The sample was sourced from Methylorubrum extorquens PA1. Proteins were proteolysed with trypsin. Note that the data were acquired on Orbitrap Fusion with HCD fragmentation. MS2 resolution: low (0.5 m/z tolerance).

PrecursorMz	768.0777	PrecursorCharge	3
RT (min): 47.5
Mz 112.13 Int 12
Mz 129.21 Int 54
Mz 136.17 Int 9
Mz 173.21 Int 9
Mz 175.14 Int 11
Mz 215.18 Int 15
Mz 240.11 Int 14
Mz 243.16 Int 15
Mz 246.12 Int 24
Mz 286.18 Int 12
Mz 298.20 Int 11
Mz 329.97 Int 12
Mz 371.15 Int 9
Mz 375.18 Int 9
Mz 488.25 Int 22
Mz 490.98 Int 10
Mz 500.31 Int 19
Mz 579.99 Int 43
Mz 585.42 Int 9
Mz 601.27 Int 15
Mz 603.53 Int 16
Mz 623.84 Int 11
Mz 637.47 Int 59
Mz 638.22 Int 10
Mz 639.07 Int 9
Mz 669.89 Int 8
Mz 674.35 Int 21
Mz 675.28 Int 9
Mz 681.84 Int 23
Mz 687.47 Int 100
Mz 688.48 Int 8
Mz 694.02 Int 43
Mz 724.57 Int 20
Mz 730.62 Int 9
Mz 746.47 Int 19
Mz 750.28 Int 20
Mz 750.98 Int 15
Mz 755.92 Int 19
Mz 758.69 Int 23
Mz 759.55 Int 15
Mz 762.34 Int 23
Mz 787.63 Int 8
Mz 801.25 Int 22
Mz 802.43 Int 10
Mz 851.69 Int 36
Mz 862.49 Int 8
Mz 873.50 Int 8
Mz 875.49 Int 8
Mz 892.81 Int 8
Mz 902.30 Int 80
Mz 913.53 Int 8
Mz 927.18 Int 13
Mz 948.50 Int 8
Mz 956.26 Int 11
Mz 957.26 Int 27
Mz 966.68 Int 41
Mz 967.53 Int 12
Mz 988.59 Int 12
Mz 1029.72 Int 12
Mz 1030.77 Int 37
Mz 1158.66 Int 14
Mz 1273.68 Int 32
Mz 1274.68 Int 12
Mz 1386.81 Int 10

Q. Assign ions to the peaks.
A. 175.14 -> y1 | 246.12 -> y2 | 375.18 -> y3 | 488.25 -> y4 | 674.35 -> y6 | 802.43 -> y7 | 988.59 -> y9 | 1158.66 -> y11 | 579.99 -> y11^2+ | 1273.68 -> y12 | 637.47 -> y12^2+ | 1386.81 -> y13 | 694.02 -> y13^2+ | 801.25 -> y15^2+ | 851.69 -> y16^2+ | 902.30 -> y17^2+ | 966.68 -> y18^2+ | 1030.77 -> y19^2+ | 687.47 -> y19^3+ | 730.62 -> y20^3+ | 243.16 -> b2 | 371.15 -> b3 | 500.31 -> b4 | 913.53 -> y8-H2O | 892.81 -> y17-H2O^2+ | 215.18 -> a2 | 601.27 -> b5 or b11^2+ | 762.34 -> p-H2O^3+ | 675.28 -> y6 isotope | 1274.68 -> y12 isotope

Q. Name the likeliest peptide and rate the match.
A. IEKETTTIIDGLGEKADIEAR
Confidence: 99%

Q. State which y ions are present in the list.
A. y1, y2, y3, y4, y6, y7, y9, y11, y12, y13, y15, y16, y17, y18, y19 and y20.

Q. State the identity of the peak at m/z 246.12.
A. m/z 246.12 corresponds to y2, i.e. the last 2 residues (AR), charge 1+.

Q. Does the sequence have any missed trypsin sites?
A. Missed sites: 2, after K3 and K15.